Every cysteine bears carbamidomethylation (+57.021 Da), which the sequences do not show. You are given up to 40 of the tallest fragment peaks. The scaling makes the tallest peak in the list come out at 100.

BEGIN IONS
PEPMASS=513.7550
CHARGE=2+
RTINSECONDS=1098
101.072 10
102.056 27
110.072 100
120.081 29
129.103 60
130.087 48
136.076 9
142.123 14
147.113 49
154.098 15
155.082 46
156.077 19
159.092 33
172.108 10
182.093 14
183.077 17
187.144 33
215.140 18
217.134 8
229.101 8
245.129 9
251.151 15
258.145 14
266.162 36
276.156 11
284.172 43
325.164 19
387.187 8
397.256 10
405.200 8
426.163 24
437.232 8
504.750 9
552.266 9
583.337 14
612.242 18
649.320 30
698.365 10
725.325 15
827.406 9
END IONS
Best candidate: QAEDWLHK - firm
PTMs: none | Elemental formula: C46H67N13O14 | Precursor error: +2.3 ppm | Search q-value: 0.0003 | Protein: Elongation factor Ts, mitochondrial (Tsfm, Q9CZR8) | Organism: Mus musculus | Stretches of unproven order: Q1-A2
Assigned peaks:
* 147.11 = y1
* 284.17 = y2
* 397.26 = y3
* 583.34 = y4
* 698.37 = y5
* 827.41 = y6
* 129.10 = y1-H2O
* 130.09 = y1-NH3
* 266.16 = y2-H2O
* 405.20 = y6-H2O++
* 182.09 = b2-H2O
* 183.08 = b2-NH3
* 426.16 = b4-H2O
* 612.24 = b5-H2O
* 725.33 = b6-H2O
* 101.07 = a1
* 172.11 = a2
* 504.75 = p-H2O++
* 251.15 = int LH
* 437.23 = int WLH
* 102.06 = E immonium
* 110.07 = H immonium
* 159.09 = W immonium

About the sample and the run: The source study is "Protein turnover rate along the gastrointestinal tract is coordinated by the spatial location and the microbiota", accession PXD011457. This sample is of Mus musculus origin. The protease here was trypsin. Precursor fragmentation: HCD.